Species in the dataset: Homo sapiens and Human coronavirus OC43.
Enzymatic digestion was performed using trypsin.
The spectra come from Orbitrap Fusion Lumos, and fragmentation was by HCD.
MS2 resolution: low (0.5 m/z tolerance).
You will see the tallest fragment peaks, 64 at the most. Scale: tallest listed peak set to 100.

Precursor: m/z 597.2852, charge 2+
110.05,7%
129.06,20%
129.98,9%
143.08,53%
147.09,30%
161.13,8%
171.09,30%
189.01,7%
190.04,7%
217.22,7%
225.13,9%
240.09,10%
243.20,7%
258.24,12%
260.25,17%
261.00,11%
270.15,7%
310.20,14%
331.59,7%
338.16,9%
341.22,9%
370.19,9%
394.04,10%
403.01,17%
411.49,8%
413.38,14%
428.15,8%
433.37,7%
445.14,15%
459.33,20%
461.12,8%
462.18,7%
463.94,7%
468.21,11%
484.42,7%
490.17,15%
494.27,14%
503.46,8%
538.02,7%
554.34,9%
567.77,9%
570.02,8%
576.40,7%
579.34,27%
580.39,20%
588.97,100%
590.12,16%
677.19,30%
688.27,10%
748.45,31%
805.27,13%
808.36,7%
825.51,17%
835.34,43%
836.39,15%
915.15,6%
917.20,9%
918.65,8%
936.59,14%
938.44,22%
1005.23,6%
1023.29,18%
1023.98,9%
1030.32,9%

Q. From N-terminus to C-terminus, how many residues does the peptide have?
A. The peptide is 12 residues long.

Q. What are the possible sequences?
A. GLSTSASEEANK, probability 0.99

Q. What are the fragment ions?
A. 143.08 a2, 835.34 y8, 748.45 y7, 171.09 b2, 147.09 y1, 677.19 y6, 129.06 y1-H2O, 1023.29 y10, 836.39 y8 isotope, 936.59 y9, 258.24 b3, 240.09 b3-H2O, 341.22 b4-H2O, 1030.32 b11-NH3, 461.12 y4, 428.15 b5-H2O, 576.40 a7, 243.20 y2-H2O, 1005.23 y10-H2O

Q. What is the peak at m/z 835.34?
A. The ion observed at m/z 835.34 is y8. It represents the last 8 residues (SASEEANK), charge 1+.